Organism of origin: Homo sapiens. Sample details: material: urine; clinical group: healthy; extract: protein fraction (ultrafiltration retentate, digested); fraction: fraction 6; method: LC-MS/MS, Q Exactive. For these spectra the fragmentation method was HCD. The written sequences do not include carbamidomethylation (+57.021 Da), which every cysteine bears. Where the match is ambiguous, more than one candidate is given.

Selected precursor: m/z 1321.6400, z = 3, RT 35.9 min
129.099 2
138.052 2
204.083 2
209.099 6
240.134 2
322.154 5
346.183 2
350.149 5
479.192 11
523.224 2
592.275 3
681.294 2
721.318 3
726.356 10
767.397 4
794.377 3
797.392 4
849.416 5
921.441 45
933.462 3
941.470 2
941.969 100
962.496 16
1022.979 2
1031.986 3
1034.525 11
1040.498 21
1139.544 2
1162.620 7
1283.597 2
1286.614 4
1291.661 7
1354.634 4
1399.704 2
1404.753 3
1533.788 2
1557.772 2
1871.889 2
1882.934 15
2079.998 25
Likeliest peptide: [Acetyl]-SCNISNAFSHVNIKLRAHGQESAIFNEVAPGYFSR (0.60)
Neutral mass: 3961.898 Da
Explained peaks:
726.36: y6
797.39: y7 +A
1139.54: y10 +NEV
1286.61: y11 +F
1399.70: y12 +I
1557.77: y14 +SA
1871.89: y17 +GQE
2080.00: y19 +AH
1040.50: y19 2+
1031.99: y19-NH3 2+